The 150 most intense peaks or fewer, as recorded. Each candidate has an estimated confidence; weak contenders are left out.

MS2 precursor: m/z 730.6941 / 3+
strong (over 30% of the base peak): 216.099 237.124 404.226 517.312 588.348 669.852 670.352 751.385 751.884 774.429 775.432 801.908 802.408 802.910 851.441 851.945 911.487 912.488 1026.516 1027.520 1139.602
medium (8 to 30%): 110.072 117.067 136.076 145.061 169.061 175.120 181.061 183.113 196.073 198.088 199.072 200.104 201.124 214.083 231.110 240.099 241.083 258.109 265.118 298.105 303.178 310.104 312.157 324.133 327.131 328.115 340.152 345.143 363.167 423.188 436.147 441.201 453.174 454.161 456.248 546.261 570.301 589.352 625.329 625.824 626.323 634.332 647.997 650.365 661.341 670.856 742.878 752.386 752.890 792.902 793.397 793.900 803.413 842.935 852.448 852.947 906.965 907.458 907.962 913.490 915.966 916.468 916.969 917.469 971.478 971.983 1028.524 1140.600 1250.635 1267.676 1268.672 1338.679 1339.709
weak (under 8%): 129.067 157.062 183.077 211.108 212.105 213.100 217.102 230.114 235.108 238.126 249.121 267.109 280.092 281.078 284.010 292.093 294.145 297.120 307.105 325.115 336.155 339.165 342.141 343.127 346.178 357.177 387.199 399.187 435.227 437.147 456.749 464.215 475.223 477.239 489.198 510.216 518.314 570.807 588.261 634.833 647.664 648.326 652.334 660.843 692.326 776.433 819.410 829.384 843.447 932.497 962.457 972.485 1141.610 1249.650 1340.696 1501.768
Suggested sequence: GSSQEVTYAQLDHWALTQR (prob. 0.99)
Modified residues: none
Molecular formula: C95H144N28O32
Theoretical neutral mass: 2189.0501 Da
Precursor error: +4.7 ppm
Explained intensity: 83%
Taxon: Homo sapiens
Neutral mass: 2189.060 Da
Fragment annotation:
* 175.120 = y1
* 303.178 = y2
* 404.226 = y3
* 517.312 = y4
* 588.348 = y5
* 774.429 = y6
* 911.487 = y7
* 456.248 = y7²⁺
* 1026.516 = y8
* 1139.602 = y9
* 570.301 = y9²⁺
* 634.332 = y10²⁺
* 669.852 = y11²⁺
* 1501.768 = y12
* 751.385 = y12²⁺
* 801.908 = y13²⁺
* 851.441 = y14²⁺
* 915.966 = y15²⁺
* 145.061 = b2
* 489.198 = b5
* 588.261 = b6
* 387.199 = y3-NH3
* 1249.650 = y10-H2O
* 1250.635 = y10-NH3
* 625.329 = y10-H2O²⁺
* 625.824 = y10-NH3²⁺
* 660.843 = y11-H2O²⁺
* 661.341 = y11-NH3²⁺
* 742.878 = y12-NH3²⁺
* 792.902 = y13-H2O²⁺
* 793.397 = y13-NH3²⁺
* 842.935 = y14-NH3²⁺
* 906.965 = y15-H2O²⁺
* 907.458 = y15-NH3²⁺
* 971.478 = y16-NH3²⁺
* 214.083 = b3-H2O
* 342.141 = b4-H2O
* 343.127 = b4-NH3
* 117.067 = a2
* 183.113 = VT-H2O internal
* 198.088 = SQ-H2O internal
* 200.104 = AQ internal
* 201.124 = VT internal
* 212.105 = TQ-H2O internal
* 216.099 = SQ internal
* 230.114 = TQ internal
* 235.108 = YA internal
* 237.124 = TY-CO internal
* 240.099 = QE-H2O internal
* 258.109 = QE internal
* 265.118 = TY internal
* 327.131 = SQE-H2O internal
* 336.155 = TYA internal
* 339.165 = QEV-H2O internal
* 345.143 = SQE internal
* 357.177 = QEV internal
* 363.167 = YAQ internal
* 435.227 = VTYA internal
* 464.215 = TYAQ internal
* 110.072 = imm H
* 136.076 = imm Y
* 217.102 = SQ internal isotope
* 238.126 = TY-CO internal isotope
* 456.749 = y7²⁺ isotope
* 518.314 = y4 isotope
* 570.807 = y9²⁺ isotope
* 589.352 = y5 isotope
* 626.323 = y10-NH3²⁺ isotope
* 634.833 = y10²⁺ isotope
* 670.352 = y11²⁺ isotope
* 670.856 = y11²⁺ 2nd isotope
* 751.884 = y12²⁺ isotope
* 752.386 = y12²⁺ 2nd isotope
* 752.890 = y12²⁺ 3rd isotope
* 775.432 = y6 isotope
* 776.433 = y6 2nd isotope
* 793.900 = y13-NH3²⁺ isotope
* 802.408 = y13²⁺ isotope
* 802.910 = y13²⁺ 2nd isotope
* 803.413 = y13²⁺ 3rd isotope
* 851.945 = y14²⁺ isotope
* 852.448 = y14²⁺ 2nd isotope
* 852.947 = y14²⁺ 3rd isotope
* 907.962 = y15-NH3²⁺ isotope
* 912.488 = y7 isotope
* 913.490 = y7 2nd isotope
* 916.468 = y15²⁺ isotope
* 916.969 = y15²⁺ 2nd isotope
* 917.469 = y15²⁺ 3rd isotope
* 971.983 = y16-NH3²⁺ isotope
* 972.485 = y16-NH3²⁺ 2nd isotope
* 1027.520 = y8 isotope
* 1028.524 = y8 2nd isotope
* 1140.600 = y9 isotope
* 1141.610 = y9 2nd isotope

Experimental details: This sample is of Homo sapiens origin. Peptide fragmentation: HCD.